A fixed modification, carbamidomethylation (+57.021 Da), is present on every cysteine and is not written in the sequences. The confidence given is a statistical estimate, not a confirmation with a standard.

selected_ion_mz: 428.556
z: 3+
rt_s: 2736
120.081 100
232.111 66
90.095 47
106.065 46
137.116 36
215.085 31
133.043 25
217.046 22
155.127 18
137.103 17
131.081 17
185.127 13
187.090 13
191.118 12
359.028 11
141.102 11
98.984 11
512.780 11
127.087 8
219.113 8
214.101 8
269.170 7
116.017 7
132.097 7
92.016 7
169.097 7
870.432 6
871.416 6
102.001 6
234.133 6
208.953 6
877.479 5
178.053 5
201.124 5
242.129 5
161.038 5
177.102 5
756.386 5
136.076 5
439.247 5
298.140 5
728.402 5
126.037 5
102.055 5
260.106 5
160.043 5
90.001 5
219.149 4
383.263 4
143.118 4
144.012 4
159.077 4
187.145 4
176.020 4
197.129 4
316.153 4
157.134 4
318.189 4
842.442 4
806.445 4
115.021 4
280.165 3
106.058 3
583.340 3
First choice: CVFALR(+10)EENK(+8)
Confidence in the match: about even
Neutral mass: 1282.646 Da
Fragment annotation: immonium E at 102.055, immonium F at 120.081, a_1 at 133.043, y_1-H2O at 137.116, y_1 at 155.127, a_2 at 232.111, b_2 at 260.106, y_2 at 269.170, y_7²⁺ at 439.247, y_8²⁺ at 512.780, y_6 at 806.445, y_7 at 877.479

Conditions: The sample was taken from Homo sapiens. SILAC labelling (light naive, heavy SBP-eIF4A1); streptavidin pulldown from lysates; pulldowns pooled; LC-MS/MS on Q Exactive. The digesting enzyme was trypsin. Instrument | Q Exactive.